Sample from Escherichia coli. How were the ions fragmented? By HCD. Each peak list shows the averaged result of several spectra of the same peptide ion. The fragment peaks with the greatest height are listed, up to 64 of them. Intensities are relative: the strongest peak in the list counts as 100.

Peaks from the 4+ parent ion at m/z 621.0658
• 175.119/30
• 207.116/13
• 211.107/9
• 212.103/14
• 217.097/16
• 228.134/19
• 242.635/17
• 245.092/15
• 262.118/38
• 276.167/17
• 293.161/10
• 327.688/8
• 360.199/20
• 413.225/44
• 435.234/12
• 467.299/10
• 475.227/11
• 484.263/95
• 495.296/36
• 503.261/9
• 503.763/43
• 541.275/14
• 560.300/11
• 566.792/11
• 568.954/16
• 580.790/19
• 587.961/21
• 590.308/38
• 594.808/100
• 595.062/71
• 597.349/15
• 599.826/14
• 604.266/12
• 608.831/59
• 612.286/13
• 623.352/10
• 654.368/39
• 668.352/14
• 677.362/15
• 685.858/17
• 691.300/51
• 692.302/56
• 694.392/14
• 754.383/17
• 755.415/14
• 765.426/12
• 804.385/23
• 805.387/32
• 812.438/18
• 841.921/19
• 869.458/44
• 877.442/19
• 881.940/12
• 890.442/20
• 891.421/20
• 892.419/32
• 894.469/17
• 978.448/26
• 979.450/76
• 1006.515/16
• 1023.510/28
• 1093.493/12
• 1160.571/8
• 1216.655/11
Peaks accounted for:
ion	m/z
y1	175.119
y3²⁺	207.116
b2-NH3	211.107
b2	228.134
y4²⁺	242.635
y2	276.167
y6²⁺	327.688
y3	413.225
y9²⁺	435.234
y4	484.263
y10²⁺	503.763
y11²⁺	560.300
y5	597.349
y12-H2O²⁺	599.826
y12²⁺	608.831
y6	654.368
y13-H2O²⁺	668.352
y13²⁺	677.362
y7	755.415
y8	812.438
y16²⁺	841.921
y9	869.458
y17²⁺	877.442
y10	1006.515
y12	1216.655
Top candidate: VQM(cam)LAQAAEEHPLHGGTGIAHTR
Probability correct: 0.98
Theoretical neutral mass: 2480.2343 Da
Matched intensity: 39%
Backbone bonds with an ion: 16 of 22
Protein's organism: Escherichia coli